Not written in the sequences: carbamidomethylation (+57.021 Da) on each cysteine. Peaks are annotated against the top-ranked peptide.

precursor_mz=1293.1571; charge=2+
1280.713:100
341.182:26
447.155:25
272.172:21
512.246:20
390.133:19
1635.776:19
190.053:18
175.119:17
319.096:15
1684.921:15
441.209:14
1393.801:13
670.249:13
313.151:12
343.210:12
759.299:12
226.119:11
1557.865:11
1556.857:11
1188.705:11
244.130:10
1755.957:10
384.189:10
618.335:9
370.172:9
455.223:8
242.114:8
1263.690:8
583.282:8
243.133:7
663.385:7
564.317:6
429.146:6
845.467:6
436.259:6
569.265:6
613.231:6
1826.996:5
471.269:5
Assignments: 175.12 -> y1, 190.05 -> b1, 226.12 -> int(AGP), 242.11 -> int(GPS), 272.17 -> y2, 313.15 -> int(AGPS), 319.10 -> b2, 343.21 -> y3, 384.19 -> int(PSGAA), 390.13 -> b3, 429.15 -> b4-H2O, 436.26 -> int(PPLQ), 447.16 -> b4, 455.22 -> int(PSGAAA), 471.27 -> y4, 564.32 -> int(PPLQQ), 613.23 -> b6-H2O, 618.34 -> y5, 663.39 -> int(PPLQQV), 670.25 -> b7-H2O, 759.30 -> b8, 845.47 -> y7, 1263.69 -> y11-NH3, 1280.71 -> y11, 1393.80 -> y12, 1556.86 -> y13, 1557.87 -> y13 13C, 1684.92 -> y15, 1755.96 -> y16, 1827.00 -> y17
Peptide matches:
#1 [Acetyl]-M[Oxidation]EAGPSGAAAGAYLPPLQQVFQAPR [0.99]
Elemental formula: C115H177N31O35S
Bond coverage: 16 of 24
Species: Homo sapiens
Measured neutral mass: 2584.300 Da
Stretches of unproven order: P5-A8, G11-A12, P15-Q18, Q19-V20

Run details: Organism of origin: Homo sapiens. Recorded for this sample: material: breast tumour tissue (FFPE) spiked with super-SILAC mix. Cleavage enzyme: trypsin. For these spectra the fragmentation method was HCD.